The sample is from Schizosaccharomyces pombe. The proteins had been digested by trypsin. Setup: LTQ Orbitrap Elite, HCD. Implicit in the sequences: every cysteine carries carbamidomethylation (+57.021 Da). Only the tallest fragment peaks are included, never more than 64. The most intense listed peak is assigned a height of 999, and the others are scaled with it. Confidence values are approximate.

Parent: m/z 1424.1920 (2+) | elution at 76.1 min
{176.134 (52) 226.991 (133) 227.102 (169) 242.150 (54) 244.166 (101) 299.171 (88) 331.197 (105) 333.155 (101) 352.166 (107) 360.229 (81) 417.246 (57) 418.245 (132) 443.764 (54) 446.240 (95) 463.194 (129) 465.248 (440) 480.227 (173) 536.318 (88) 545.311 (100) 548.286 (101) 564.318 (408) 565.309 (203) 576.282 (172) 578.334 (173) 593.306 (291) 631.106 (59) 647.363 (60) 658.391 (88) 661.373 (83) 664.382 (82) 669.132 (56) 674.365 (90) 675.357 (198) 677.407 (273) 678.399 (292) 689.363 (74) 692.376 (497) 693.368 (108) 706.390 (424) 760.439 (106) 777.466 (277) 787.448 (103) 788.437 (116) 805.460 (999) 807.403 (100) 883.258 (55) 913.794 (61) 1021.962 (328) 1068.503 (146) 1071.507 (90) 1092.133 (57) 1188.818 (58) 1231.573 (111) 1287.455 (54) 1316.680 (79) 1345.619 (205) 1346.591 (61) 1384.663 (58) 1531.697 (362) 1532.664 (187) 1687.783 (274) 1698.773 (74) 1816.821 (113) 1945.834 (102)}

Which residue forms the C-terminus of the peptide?
Lysine [K].

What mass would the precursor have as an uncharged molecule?
The value is 2846.369 Da, the product of (m/z − 1.00728) and 2.

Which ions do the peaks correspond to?
244.17 (y2) | 331.20 (y3) | 807.40 (y8) | 1068.50 (y10) | 1231.57 (y11) | 1345.62 (y12) | 1531.70 (y13) | 1687.78 (y15) | 1816.82 (y16) | 1021.96 (y18^2) | 1071.51 (y19^2) | 242.15 (b2) | 299.17 (b3) | 446.24 (b4) | 593.31 (b5) | 706.39 (b6) | 805.46 (b7) | 1316.68 (b12) | 576.28 (b5-NH3) | 689.36 (b6-NH3) | 787.45 (b7-H2O) | 788.44 (b7-NH3) | 418.25 (a4) | 565.31 (a5) | 678.40 (a6) | 777.47 (a7) | 227.10 (int PE) | 333.16 (int QGF) | 352.17 (int GFF) | 360.23 (int FLV) | 465.25 (int GFFL) | 480.23 (int QGFF)

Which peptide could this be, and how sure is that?
IQGFFLVPEEGVWNYNFNGASFSPK
Certainty: 99%

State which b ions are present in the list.
b2, b3, b4, b5, b6, b7 and b12.

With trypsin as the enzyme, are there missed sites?
There are none.